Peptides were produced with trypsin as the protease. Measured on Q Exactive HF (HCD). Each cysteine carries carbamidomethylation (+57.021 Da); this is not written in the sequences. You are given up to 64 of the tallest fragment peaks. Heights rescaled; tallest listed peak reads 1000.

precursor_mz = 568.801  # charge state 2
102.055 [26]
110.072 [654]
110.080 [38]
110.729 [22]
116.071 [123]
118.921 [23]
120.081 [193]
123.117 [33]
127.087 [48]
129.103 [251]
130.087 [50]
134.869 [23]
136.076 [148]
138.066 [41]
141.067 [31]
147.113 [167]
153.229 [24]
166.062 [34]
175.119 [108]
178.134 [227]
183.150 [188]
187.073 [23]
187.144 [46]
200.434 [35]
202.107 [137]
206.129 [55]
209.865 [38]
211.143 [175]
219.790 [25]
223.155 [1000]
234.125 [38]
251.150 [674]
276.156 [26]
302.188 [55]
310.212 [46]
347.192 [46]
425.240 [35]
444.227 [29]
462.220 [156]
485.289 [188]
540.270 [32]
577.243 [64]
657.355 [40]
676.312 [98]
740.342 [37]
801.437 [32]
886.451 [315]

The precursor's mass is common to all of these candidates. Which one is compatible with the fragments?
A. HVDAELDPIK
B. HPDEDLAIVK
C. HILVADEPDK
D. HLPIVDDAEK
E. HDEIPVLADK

Answer: D
Matched ions (b and y): 1 for A, 1 for B, 3 for C, 8 for D and 1 for E.

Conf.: 99%
Matched peaks: 147.113 -> y1; 276.156 -> y2; 347.192 -> y3; 462.220 -> y4; 577.243 -> y5; 676.312 -> y6; 886.451 -> y8; 251.150 -> b2; 129.103 -> y1-H2O; 130.087 -> y1-NH3; 223.155 -> a2; 183.150 -> internal-LP-CO; 211.143 -> internal-LP; 310.212 -> internal-PIV; 425.240 -> internal-PIVD; 540.270 -> internal-PIVDD; 102.055 -> imm E; 110.072 -> imm H